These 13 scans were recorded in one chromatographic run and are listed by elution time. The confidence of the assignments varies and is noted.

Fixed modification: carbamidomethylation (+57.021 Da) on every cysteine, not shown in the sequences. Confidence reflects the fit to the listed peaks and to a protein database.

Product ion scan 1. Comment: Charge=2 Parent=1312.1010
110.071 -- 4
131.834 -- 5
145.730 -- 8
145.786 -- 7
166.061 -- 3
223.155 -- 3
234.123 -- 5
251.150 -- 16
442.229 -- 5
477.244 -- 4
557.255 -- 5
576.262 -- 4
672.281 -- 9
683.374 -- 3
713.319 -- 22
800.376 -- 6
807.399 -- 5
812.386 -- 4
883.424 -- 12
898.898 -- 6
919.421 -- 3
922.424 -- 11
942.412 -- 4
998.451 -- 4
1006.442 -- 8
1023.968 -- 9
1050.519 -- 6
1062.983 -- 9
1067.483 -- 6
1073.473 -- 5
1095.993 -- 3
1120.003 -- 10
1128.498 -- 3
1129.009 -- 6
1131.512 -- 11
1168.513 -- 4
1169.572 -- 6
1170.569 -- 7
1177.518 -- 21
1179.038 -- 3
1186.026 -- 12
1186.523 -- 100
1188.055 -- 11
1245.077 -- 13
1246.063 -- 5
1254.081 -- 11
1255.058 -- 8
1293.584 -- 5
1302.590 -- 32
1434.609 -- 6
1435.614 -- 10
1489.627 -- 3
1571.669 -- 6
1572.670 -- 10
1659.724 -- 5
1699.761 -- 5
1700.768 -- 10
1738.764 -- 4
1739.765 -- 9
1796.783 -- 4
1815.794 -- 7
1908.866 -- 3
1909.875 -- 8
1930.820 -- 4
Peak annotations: y6 (576.262), y7 (713.319), y8 (812.386), y9 (883.424), y10 (998.451), y14 (1434.609), y15 (1571.669), y16 (1699.761), y22++ (1186.026), b2 (251.150), b4 (477.244), b7 (807.399), b8 (922.424), b9 (1050.519), b15 (1738.764), b17 (1908.866), y17-H2O (1796.783), y17-H2O++ (898.898), y21-H2O++ (1128.498), y22-NH3++ (1177.518), b10-H2O (1169.572), b22-NH3++ (1179.038), a2 (223.155), prec-NH3++ (1302.590), int. PESK (442.229), int. PESKD (557.255), int. PESKDD (672.281), Imm-H (110.071), y21-H2O++ M+1 (1129.009), b10-H2O M+1 (1170.569), y22++ M+1 (1186.523), y14 M+1 (1435.614), y15 M+1 (1572.670), y16 M+1 (1700.768), b15 M+1 (1739.765), b17 M+1 (1909.875)
Interpretation: LHPESKDDKHGSYEDAVHSGALND picked at isotope +2, 90%
Mods: none
From protein: T-complex protein 1 subunit alpha (TCP1, P17987)
Observed mass: 2622.187 Da (M+2 peak)
Order not fixed by the main ion series: L1-H2, P3-E4, S5-D7, G11-E14, S19-D24

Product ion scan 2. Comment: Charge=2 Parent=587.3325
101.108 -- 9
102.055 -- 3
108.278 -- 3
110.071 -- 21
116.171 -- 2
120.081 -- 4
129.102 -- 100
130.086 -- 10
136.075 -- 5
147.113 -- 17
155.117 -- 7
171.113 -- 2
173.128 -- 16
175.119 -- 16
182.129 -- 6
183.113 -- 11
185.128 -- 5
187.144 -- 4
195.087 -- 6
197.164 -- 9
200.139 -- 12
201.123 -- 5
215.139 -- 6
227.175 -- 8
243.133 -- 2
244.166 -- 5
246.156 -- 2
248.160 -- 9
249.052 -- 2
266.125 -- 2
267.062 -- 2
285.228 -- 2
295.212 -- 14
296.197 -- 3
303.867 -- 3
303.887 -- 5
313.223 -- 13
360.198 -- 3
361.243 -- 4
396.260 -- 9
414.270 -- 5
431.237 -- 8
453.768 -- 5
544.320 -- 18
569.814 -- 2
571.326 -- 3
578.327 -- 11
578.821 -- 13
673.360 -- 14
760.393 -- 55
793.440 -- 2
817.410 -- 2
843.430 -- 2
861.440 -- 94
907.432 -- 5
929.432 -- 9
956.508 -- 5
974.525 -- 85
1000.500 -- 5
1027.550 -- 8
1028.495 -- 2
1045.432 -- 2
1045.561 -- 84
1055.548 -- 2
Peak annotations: y1 (175.119), y2 (246.156), y3 (360.198), y4 (431.237), y5 (544.320), y6 (673.360), y7 (760.393), y8 (861.440), y9 (974.525), y10 (1045.561), b2 (200.139), b3 (313.223), b4 (414.270), y8-H2O (843.430), y9-H2O (956.508), y10-H2O (1027.550), b2-H2O (182.129), b2-NH3 (183.113), b3-H2O (295.212), b3-NH3 (296.197), b4-H2O (396.260), a1 (101.108), a3 (285.228), prec-H2O++ (578.327), prec-NH3++ (578.821), int. AL (185.128), int. LT-CO (187.144), int. LT (215.139), int. EL (243.133), Imm-E (102.055)
Interpretation: KALTSELANAR, 99%
Mods: none
Precursor mass error: -0.8 ppm
From protein: Moesin (MSN, P26038)
Observed mass: 1172.650 Da
Order not fixed by the main ion series: none

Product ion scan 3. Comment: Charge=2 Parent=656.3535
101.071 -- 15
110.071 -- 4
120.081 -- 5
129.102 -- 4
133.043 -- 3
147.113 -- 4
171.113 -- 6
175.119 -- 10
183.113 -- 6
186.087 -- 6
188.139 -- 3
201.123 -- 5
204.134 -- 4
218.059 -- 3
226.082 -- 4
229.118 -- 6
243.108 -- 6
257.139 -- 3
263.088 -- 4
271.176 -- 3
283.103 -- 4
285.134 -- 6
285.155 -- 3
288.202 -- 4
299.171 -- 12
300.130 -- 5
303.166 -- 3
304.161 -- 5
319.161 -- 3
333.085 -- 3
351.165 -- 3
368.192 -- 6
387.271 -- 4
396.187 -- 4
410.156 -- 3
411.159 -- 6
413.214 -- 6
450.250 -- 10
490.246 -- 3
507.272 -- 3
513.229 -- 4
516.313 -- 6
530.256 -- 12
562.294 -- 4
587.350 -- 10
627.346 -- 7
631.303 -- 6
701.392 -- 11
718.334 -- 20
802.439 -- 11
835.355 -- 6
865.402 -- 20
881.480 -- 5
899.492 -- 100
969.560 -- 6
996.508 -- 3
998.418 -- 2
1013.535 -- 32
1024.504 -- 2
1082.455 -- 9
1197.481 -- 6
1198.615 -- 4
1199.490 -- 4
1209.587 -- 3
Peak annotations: y1 (175.119), y2 (288.202), y3 (387.271), y4 (516.313), y5 (587.350), y6 (701.392), y7 (802.439), y8 (899.492), y8++ (450.250), y9 (1013.535), y9++ (507.272), y11 (1198.615), b2 (171.113), b3 (299.171), b4 (413.214), b10 (1024.504), y8-H2O (881.480), y9-NH3 (996.508), y10-H2O++ (562.294), b4-NH3 (396.187), a3 (271.176), int. GQ (186.087), int. EV-CO (201.123), int. EV (229.118), int. QN (243.108), int. GQN (300.130), int. PTNAE (513.229), Imm-Q (101.071)
Interpretation: LGQNPTNAEVLR, 99%
Mods: none
Precursor mass error: -1.4 ppm
From protein: Myosin light chain 4 (MYL4, P12829)
Observed mass: 1310.692 Da
Order not fixed by the main ion series: none

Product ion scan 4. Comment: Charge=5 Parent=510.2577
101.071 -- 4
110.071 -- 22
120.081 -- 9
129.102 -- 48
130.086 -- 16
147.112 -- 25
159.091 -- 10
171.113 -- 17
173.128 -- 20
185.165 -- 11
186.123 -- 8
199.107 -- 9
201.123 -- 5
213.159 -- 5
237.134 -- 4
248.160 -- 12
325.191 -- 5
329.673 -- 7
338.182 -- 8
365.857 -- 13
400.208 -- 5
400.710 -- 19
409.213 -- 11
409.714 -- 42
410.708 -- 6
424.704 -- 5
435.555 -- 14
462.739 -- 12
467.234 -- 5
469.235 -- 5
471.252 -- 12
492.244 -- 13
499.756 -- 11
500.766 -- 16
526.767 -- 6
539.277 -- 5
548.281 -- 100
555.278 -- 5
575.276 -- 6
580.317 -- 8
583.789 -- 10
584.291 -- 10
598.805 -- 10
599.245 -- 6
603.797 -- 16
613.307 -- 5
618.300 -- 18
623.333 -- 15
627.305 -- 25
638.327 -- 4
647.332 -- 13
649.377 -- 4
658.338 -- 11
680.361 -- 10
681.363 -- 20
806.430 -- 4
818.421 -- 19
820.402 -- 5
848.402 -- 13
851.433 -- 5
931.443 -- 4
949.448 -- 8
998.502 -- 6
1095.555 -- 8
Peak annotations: y1 (147.112), y2 (248.160), y7 (851.433), y8 (998.502), y8++ (499.756), y9 (1095.555), y9++ (548.281), y9+++ (365.857), y10++ (598.805), y11++ (647.332), y16+++ (584.291), y17++ (949.448), b6 (649.377), b6++ (325.191), b8++ (462.739), b9++ (526.767), b10++ (555.278), b11++ (583.789), b12++ (627.305), y1-H2O (129.102), y1-NH3 (130.086), y9-H2O++ (539.277), y11-H2O++ (638.327), b11-NH3++ (575.276), b12-H2O++ (618.300), int. LG (171.113), int. VL-CO (185.165), int. PT (199.107), int. VL (213.159), Imm-Q (101.071), Imm-H (110.071), Imm-F (120.081)
Interpretation: KNVLGHM(ox)QQGGSPTPFDRNFATK picked at isotope +1, 99%
Mods: oxidation on M7
From protein: ATP-dependent 6-phosphofructokinase, muscle type (PFKM, P08237)
Observed mass: 2546.252 Da (M+1 peak)
Order not fixed by the main ion series: K1-H6, D17-A21

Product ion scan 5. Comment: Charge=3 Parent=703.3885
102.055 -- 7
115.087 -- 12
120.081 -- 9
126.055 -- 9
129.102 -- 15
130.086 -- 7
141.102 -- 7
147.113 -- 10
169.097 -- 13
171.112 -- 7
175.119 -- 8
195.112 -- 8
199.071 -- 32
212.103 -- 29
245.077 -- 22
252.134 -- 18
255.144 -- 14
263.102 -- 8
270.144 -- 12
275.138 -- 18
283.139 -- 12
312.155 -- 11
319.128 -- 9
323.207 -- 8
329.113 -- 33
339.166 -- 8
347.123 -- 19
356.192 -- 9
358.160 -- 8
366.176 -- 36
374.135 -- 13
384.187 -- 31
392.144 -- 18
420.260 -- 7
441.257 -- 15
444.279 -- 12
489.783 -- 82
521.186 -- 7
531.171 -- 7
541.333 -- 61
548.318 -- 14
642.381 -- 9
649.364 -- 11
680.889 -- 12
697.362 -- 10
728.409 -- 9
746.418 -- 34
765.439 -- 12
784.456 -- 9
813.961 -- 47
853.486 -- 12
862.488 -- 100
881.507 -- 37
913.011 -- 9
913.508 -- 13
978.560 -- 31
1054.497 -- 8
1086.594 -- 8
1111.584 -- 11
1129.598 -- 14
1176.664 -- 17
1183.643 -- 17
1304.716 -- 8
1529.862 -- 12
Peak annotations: y1 (147.113), y4 (444.279), y5 (541.333), y6 (642.381), y8 (784.456), y9 (881.507), y9++ (441.257), y10 (978.560), y10++ (489.783), y12 (1176.664), y14 (1304.716), y16 (1529.862), y16++ (765.439), y17++ (813.961), y18++ (862.488), y19++ (913.011), b3 (212.103), b4 (283.139), b5 (384.187), b13 (1129.598), y1-H2O (129.102), y1-NH3 (130.086), y18-H2O++ (853.486), b5-H2O (366.176), b13-H2O (1111.584), a4 (255.144), a5 (356.192), int. PA-CO (141.102), int. PA (169.097), int. PP (195.112), int. PAT-H2O (252.134), int. PAT (270.144), int. PPK (323.207), int. PPPK (420.260), int. PPPKGA (548.318), y19++ M+1 (913.508)
Interpretation: GGPATPPPKGAPTPPAATPPSLK picked at isotope +1, 99%
Mods: none
From protein: Nascent polypeptide-associated complex subunit alpha, muscle-specific form (NACA, E9PAV3)
Observed mass: 2107.144 Da (M+1 peak)
Order not fixed by the main ion series: G1-P3, P8-K9, G10-A11, P12-T13, P20-L22

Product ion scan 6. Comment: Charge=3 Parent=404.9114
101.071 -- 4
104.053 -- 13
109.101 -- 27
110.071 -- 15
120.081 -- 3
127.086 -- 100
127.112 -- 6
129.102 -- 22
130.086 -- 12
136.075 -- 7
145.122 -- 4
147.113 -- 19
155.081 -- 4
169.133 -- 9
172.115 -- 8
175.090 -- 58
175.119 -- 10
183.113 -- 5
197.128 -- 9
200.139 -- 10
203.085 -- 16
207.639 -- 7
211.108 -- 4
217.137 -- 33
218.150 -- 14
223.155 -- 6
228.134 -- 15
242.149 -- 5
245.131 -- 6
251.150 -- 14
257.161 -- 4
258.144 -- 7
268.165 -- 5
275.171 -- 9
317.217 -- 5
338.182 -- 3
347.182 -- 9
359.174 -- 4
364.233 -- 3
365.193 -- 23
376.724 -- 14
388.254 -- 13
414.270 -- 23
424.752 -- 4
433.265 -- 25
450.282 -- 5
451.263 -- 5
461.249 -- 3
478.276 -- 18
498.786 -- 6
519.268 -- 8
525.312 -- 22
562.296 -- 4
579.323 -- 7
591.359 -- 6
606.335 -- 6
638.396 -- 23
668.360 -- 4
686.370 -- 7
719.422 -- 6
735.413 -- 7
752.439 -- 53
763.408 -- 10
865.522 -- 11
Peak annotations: -
Interpretation: unknown
Observed mass: 1211.712 Da

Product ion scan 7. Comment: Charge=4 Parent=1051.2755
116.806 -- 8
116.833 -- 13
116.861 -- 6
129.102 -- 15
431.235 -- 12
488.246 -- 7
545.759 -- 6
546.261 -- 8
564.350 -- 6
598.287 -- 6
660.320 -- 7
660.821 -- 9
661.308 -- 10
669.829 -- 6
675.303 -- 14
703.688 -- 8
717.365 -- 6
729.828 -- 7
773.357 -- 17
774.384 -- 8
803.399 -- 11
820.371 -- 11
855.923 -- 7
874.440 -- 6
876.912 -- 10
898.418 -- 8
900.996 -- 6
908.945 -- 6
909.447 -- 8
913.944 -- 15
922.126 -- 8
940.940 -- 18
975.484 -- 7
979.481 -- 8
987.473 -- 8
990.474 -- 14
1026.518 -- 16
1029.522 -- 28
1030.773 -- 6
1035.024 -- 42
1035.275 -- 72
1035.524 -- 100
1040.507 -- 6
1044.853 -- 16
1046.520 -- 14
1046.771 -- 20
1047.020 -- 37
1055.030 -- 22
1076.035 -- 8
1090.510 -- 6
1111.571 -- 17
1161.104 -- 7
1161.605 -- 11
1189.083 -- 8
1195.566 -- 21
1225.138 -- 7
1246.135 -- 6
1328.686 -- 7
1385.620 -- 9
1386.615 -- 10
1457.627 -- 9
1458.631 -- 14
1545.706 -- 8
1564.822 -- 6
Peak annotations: y4 (431.235), y5 (546.261), y6 (675.303), y7 (803.399), y8 (874.440), y9 (975.484), y9++ (488.246), y10 (1090.510), y10++ (545.759), y15 (1545.706), y15++ (773.357), y18++ (913.944), y20++ (1026.518), y21++ (1055.030), y21+++ (703.688), y22++ (1111.571), y23++ (1161.104), y24++ (1225.138), b11 (1195.566), b11++ (598.287), b15++ (820.371), b16++ (876.912), b17++ (940.940), b18++ (990.474), b19++ (1047.020), b25++ (1328.686), prec-CH4SO++++ (1035.024), prec-H2O++++ (1046.520), prec-NH3++++ (1046.771), prec-CH4SO++++ M+1 (1035.275), prec-CH4SO++++ M+2 (1035.524), y23++ M+1 (1161.605)
Interpretation: ARVHVSEEGTEPEAM(ox)LQVLGPKPALPAGTEDTAKEDAANR picked at isotope +1, 85%; ARVHVSEEGTEP(ox)EAMLQVLGPKPALPAGTEDTAKEDAANR picked at isotope +1, 5%
Same sequence; the site is what is uncertain.
Mods: oxidation on M15
From protein: Gelsolin (GSN, P06396)
Observed mass: 4201.073 Da (M+1 peak)
Order not fixed by the main ion series: A1-E11, P12-M15, P21-K22, P23-L25, P26-E30, A37-R40

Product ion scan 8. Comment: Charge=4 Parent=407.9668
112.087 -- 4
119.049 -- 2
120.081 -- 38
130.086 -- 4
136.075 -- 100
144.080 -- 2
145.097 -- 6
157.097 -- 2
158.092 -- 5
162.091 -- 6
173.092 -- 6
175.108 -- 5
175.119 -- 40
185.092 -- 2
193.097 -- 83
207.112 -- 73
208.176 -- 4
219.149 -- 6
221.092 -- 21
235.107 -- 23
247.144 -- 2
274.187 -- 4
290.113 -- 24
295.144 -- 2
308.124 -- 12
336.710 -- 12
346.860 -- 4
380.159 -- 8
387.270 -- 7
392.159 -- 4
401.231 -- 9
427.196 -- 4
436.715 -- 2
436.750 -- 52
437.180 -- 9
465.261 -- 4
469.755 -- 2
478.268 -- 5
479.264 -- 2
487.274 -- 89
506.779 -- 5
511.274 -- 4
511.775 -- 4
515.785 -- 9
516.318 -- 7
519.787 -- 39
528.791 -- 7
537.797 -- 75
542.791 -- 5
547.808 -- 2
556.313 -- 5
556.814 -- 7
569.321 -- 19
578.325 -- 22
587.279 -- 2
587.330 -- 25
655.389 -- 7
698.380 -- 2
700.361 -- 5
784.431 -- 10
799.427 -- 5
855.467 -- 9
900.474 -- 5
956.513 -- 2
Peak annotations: y1 (175.119), y2 (274.187), y3 (387.270), y4 (516.318), y5++ (336.710), y6++ (401.231), y7++ (436.750), y8++ (487.274), y9++ (537.797), y10++ (587.330), b2 (221.092), b3 (308.124), y1-NH3 (158.092), y5-NH3 (655.389), y6-NH3 (784.431), y7-NH3 (855.467), y8-NH3 (956.513), y8-H2O++ (478.268), y9-H2O++ (528.791), y10-H2O++ (578.325), b3-H2O (290.113), b4-H2O (437.180), a2 (193.097), int. TA-CO (145.097), int. TA (173.092), int. SF-CO (207.112), int. FV-CO (219.149), int. SF (235.107), int. FV (247.144), Imm-R-NH3 (112.087), Imm-F (120.081), Imm-Y (136.075)
Interpretation: GYSFVTTAEREIVR picked at isotope +1, 99%
Mods: none
Observed mass: 1627.838 Da (M+1 peak)
Order not fixed by the main ion series: G1-Y2

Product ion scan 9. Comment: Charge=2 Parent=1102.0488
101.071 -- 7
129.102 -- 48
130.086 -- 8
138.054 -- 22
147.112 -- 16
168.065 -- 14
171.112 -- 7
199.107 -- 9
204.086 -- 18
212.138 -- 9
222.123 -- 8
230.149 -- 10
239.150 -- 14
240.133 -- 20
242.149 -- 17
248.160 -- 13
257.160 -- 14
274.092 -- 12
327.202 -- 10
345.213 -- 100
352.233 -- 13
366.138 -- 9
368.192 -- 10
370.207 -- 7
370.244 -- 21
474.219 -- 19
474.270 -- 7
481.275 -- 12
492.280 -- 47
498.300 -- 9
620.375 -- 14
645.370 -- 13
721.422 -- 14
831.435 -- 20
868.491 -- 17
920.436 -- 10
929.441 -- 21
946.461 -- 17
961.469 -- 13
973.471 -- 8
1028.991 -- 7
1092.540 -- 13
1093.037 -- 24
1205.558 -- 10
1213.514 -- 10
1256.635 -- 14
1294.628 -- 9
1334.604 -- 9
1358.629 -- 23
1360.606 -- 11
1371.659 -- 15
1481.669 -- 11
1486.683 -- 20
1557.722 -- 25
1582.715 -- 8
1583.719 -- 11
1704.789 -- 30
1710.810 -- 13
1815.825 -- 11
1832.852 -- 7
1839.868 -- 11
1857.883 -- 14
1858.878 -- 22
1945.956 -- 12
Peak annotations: y1 (147.112), y2 (248.160), y3 (345.213), y4 (492.280), y5 (620.375), y6 (721.422), y7 (868.491), y10 (1256.635), y11 (1371.659), y12 (1486.683), y13 (1557.722), y14 (1704.789), y15 (1832.852), y16++ (973.471), b2 (257.160), b3 (370.244), b4 (498.300), b5 (645.370), b7 (831.435), b8 (946.461), b10 (1205.558), b11 (1334.604), b12 (1481.669), b13 (1582.715), b14 (1710.810), b15 (1857.883), b15++ (929.441), y1-H2O (129.102), y1-NH3 (130.086), y2-H2O (230.149), y3-H2O (327.202), y4-H2O (474.270), y15-NH3 (1815.825), y17-NH3++ (1028.991), b2-H2O (239.150), b2-NH3 (240.133), b3-H2O (352.233), b4-NH3 (481.275), b15-H2O (1839.868), b15-H2O++ (920.436), prec-H2O++ (1092.540), prec-NH3++ (1093.037), int. PT-CO (171.112), int. PT (199.107), int. QI (242.149), int. QIQ (370.207), Imm-Q (101.071), b13 M+1 (1583.719), b15 M+1 (1858.878)
Interpretation: KQIQFADDMQEFTKFPTK picked at isotope +1, 99%
Mods: none
From protein: S-adenosylhomocysteine hydrolase-like protein 1 (AHCYL1, O43865)
Observed mass: 2202.083 Da (M+1 peak)
Order not fixed by the main ion series: K1-Q2, M9-Q10

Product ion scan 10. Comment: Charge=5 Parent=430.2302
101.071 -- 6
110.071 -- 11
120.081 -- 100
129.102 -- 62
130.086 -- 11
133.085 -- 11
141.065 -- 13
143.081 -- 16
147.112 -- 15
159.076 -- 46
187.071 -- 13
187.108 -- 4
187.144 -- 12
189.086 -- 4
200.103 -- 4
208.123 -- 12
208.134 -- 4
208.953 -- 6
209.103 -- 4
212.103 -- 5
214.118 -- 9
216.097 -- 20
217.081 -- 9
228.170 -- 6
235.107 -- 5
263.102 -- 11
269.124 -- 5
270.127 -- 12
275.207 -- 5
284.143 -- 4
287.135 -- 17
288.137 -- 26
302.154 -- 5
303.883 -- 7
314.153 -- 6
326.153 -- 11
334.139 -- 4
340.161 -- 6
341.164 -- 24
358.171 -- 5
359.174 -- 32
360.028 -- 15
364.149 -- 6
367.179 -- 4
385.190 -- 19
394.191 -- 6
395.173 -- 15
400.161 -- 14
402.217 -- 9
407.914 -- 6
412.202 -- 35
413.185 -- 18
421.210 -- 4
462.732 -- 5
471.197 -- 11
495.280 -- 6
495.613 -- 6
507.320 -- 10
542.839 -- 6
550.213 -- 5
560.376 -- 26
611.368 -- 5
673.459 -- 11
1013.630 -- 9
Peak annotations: y1 (147.112), y2 (275.207), y5 (560.376), y6 (673.459), y9 (1013.630), y9++ (507.320), y10++ (542.839), y11++ (611.368), y11+++ (407.914), y13+++ (495.280), b2 (187.071), b3 (334.139), b5 (550.213), y1-H2O (129.102), y1-NH3 (130.086), a2 (159.076), int. FDT (364.149), int. FDH (400.161), int. FDHA (471.197), Imm-H (110.071), Imm-F (120.081), y13+++ M+1 (495.613)
Interpretation: DAFDTLFDHAPDKLSVVKK picked at isotope +1, 99%
Mods: none
From protein: Beta-parvin (PARVB, Q9HBI1)
Observed mass: 2146.115 Da (M+1 peak)
Order not fixed by the main ion series: D1-A2, D4-T5, F7-D8, P11-K13, S15-V17

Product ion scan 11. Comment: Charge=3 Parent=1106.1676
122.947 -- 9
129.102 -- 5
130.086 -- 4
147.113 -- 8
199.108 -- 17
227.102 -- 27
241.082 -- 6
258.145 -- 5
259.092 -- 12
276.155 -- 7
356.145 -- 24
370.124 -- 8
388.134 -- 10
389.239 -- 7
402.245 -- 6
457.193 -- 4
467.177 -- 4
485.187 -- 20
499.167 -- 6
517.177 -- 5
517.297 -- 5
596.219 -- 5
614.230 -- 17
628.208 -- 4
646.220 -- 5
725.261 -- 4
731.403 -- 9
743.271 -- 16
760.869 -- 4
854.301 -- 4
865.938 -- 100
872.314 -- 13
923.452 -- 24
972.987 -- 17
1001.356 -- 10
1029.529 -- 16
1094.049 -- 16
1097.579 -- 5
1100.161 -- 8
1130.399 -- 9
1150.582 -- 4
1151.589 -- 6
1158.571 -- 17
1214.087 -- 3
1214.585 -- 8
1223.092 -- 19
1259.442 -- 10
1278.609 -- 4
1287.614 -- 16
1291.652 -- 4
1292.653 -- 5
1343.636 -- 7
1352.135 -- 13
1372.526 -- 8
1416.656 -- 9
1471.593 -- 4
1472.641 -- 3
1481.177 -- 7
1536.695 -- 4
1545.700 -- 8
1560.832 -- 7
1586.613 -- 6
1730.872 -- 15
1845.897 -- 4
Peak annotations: y1 (147.113), y2 (276.155), y3 (389.239), y4 (517.297), y12++ (760.869), y14 (1730.872), y14++ (865.938), y15 (1845.897), y15++ (923.452), y16++ (972.987), y17++ (1029.529), y18++ (1094.049), y19++ (1158.571), y20++ (1223.092), y21++ (1287.614), y22++ (1352.135), y23++ (1416.656), y24++ (1481.177), y25++ (1545.700), b2 (227.102), b3 (356.145), b4 (485.187), b5 (614.230), b6 (743.271), b7 (872.314), b8 (1001.356), b9 (1130.399), b10 (1259.442), b11 (1372.526), b12 (1471.593), b13 (1586.613), y1-H2O (129.102), y1-NH3 (130.086), y2-H2O (258.145), y20-H2O++ (1214.087), y20-NH3++ (1214.585), y21-H2O++ (1278.609), y25-H2O++ (1536.695), b4-H2O (467.177), b5-H2O (596.219), b6-H2O (725.261), b7-H2O (854.301), a2 (199.108), a4 (457.193), prec-H2O+++ (1100.161), int. EE-H2O (241.082), int. EE (259.092), int. EEE-H2O (370.124), int. EEE (388.134), int. EEEE (517.177)
Interpretation: PEEEEEEEEELVDPLTTVREQCEQLEK, 99%
Mods: only the fixed ones
Precursor mass error: -0.4 ppm
Observed mass: 3315.481 Da
Order not fixed by the main ion series: P1-E2, P14-L15, T16-E23

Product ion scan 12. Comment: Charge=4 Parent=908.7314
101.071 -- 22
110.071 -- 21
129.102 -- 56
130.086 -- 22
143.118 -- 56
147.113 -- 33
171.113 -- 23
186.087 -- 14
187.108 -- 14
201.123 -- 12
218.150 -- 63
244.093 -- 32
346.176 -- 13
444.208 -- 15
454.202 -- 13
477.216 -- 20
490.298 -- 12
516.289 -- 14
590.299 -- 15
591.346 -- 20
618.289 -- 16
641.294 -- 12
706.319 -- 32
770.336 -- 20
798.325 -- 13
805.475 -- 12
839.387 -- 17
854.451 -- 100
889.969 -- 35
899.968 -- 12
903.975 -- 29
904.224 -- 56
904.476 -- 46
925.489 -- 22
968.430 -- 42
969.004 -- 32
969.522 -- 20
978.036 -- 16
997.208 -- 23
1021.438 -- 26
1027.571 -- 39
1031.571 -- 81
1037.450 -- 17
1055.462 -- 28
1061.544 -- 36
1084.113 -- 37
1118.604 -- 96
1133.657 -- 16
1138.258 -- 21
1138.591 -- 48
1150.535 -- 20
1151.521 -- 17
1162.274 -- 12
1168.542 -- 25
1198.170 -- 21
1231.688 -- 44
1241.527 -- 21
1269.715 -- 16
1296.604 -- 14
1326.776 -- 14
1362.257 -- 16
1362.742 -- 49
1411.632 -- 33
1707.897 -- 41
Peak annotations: y1 (147.113), y2 (218.150), y5 (641.294), y6 (770.336), y7++ (454.202), y8 (1021.438), y10++ (618.289), b11 (1326.776), b16++ (978.036), b17++ (1027.571), b18++ (1084.113), b19++ (1133.657), b20++ (1198.170), b23++ (1362.257), b25+++ (997.208), b28+++ (1138.258), y1-H2O (129.102), y1-NH3 (130.086), y2-NH3 (201.123), b16-NH3++ (969.522), prec-NH3++++ (903.975), Imm-Q (101.071), Imm-H (110.071), prec-NH3++++ M+1 (904.224), prec-NH3++++ M+2 (904.476), b28+++ M+1 (1138.591)
Interpretation: VKLERPVIYIDQTRENVLVETLNHEMYEAK picked at isotope +2, 90%
Mods: none
From protein: Amine oxidase [flavin-containing] B (MAOB, P27338)
Observed mass: 3630.896 Da (M+2 peak)
Order not fixed by the main ion series: V1-D11, Q12-N16, T21-L22, M26-E28

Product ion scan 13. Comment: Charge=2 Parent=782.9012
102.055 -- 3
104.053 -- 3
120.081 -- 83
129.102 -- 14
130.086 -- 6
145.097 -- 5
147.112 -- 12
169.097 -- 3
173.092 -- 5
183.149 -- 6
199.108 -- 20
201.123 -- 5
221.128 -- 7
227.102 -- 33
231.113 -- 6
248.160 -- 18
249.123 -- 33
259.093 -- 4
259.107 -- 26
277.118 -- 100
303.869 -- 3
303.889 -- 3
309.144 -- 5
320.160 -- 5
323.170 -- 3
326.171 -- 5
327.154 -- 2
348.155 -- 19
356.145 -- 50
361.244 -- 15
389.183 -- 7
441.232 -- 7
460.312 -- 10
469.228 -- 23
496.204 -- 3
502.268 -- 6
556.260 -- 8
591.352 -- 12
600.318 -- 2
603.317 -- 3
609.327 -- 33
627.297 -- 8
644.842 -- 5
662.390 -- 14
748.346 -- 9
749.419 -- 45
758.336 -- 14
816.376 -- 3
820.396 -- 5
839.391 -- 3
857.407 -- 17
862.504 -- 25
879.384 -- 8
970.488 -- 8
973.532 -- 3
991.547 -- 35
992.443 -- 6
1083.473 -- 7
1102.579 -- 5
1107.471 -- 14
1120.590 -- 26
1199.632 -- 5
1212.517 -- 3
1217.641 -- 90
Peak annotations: y1 (147.112), y2 (248.160), y3 (361.244), y4 (460.312), y5 (591.352), y6 (662.390), y7 (749.419), y8 (862.504), y9 (991.547), y10 (1120.590), y11 (1217.641), y11++ (609.327), y12++ (644.842), b2 (277.118), b3 (348.155), b7 (816.376), y1-H2O (129.102), y1-NH3 (130.086), y9-H2O (973.532), y10-H2O (1102.579), y11-H2O (1199.632), y11-H2O++ (600.318), b2-H2O (259.107), a1 (102.055), a2 (249.123), a3 (320.160), int. AP (169.097), int. PE-CO (199.108), int. IS (201.123), int. PE (227.102), int. EE (259.093), int. PEE (356.145), int. SAMV (389.183), int. PEEI (469.228), int. PEEIS (556.260), int. PEEISA (627.297), Imm-M (104.053), Imm-F (120.081)
Interpretation: T(fo)FAPEEISAMVLTK, 55%; (fo)-TFAPEEISAMVLTK, 30%; other, 15%
Same sequence; the site is what is uncertain.
From protein: Endoplasmic reticulum chaperone BiP (HSPA5, P11021)
Observed mass: 1563.788 Da

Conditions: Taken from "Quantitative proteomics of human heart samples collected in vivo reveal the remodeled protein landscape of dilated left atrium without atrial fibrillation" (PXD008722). Organism: Homo sapiens. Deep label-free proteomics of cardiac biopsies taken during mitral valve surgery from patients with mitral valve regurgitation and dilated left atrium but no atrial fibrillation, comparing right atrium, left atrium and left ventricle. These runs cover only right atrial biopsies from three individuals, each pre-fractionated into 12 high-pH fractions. The sample: material: right atrium biopsy; clinical group: mitral valve regurgitation; fraction: 2. Proteolytic enzyme: trypsin. Spectra from Q Exactive, fragmentation method HCD.